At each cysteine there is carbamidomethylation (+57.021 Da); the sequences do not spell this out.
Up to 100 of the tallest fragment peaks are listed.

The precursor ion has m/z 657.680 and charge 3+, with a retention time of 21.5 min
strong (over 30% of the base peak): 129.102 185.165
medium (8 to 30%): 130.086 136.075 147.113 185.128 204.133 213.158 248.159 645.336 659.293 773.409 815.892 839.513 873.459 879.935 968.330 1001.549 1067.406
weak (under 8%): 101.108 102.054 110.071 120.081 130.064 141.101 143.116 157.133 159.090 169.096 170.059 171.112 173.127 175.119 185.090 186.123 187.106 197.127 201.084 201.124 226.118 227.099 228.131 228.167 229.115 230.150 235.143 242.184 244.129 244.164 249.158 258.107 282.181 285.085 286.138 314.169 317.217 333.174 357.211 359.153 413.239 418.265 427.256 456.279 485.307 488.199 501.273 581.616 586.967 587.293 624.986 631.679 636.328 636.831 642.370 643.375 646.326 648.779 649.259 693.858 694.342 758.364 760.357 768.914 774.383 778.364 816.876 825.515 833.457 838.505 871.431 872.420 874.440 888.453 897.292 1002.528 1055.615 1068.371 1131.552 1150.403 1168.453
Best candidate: VIKDENGN[+0.9840]VKLDCPAIGK [about even]; or VIKDEN[+0.9840]GNVKLDCPAIGK [about even]
Ions assigned (top candidate): 129.102 y1-H2O+ | 185.165 a2+ | 204.133 y2+ | 147.113 y1+ | 879.935 y16++ | 130.086 y1-NH3+ | 213.158 b2+ | 815.892 y15++ | 873.459 y8+ | 645.336 y6+ | 1001.549 y9+ | 317.217 y3+ | 186.123 y2-H2O+ | 760.357 y7+ | 871.431 b8+ | 485.307 y5+ | 758.364 y14++ | 693.858 y13++ | 636.831 y12++ | 456.279 b4+ | 501.273 y9++ | 102.054 E immonium | 357.211 int(IKD) | 101.108 K immonium | 187.106 y2-NH3+ | 282.181 int(PAI)

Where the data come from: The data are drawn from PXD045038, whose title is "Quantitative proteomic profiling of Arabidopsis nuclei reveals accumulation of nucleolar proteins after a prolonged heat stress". Species sampled: Arabidopsis thaliana. Conditions of this sample: strain: Col-0; material: seedling nuclei; time: 15-day-old seedlings; medium: MS medium with 1% sucrose; extract: nuclear protein extract. Peptides were produced with trypsin as the protease. Run on Q Exactive Plus.